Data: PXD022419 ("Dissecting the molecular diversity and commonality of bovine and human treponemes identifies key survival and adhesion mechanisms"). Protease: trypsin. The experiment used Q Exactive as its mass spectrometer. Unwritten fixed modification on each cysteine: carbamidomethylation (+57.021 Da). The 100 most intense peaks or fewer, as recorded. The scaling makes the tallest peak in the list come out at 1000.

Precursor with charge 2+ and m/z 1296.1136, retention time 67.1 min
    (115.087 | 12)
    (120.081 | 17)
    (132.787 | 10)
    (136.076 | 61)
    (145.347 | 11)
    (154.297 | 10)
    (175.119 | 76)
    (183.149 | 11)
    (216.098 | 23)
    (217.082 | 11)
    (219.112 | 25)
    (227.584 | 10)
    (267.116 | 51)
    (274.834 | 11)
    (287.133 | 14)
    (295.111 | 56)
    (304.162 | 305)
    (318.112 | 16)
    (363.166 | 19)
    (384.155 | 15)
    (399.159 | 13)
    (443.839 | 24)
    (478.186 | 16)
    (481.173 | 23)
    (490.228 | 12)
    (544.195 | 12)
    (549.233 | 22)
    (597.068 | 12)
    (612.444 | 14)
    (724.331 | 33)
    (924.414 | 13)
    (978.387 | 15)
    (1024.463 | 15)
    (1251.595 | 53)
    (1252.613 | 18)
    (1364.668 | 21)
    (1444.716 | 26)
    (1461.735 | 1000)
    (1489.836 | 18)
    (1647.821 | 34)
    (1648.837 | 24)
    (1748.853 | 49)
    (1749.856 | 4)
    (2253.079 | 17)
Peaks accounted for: 175.119 = y1 +R, 304.162 = y2 +E, 490.228 = y4 +AD, 724.331 = y6 +AY, 1024.463 = y9 +TAQ, 1251.595 = y12 +GGL, 1364.668 = y13 +L, 1461.735 = y14 +P, 1647.821 = y16 +SV, 1748.853 = y17 +T, 295.111 = b2 +YM, 481.173 = b4 +AD, 287.133 = y2-NH3, 1444.716 = y14-NH3, 267.116 = a2, 216.098 = int(TN), 217.082 = int(DT), 318.112 = int(MAD), 363.166 = int(TNF), 120.081 = imm F, 136.076 = imm Y, 1648.837 = y16 isotope, 1749.856 = y17 isotope
Peptide candidates: {"YMADTNFTSVPLGGLTAQAYADER": "secure"}
PTMs: none; Precursor mass error: +4.5 ppm; Bonds covered: 12 of 23; Source protein: Glutathione hydrolase proenzyme (ggt, A0A0B7GPJ9); Residues: 358-381; Order not shown by the fragments: Y1-M2, A3-D4, T5-F7, S9-V10, G13-L15, T16-Q18, A19-Y20, A21-D22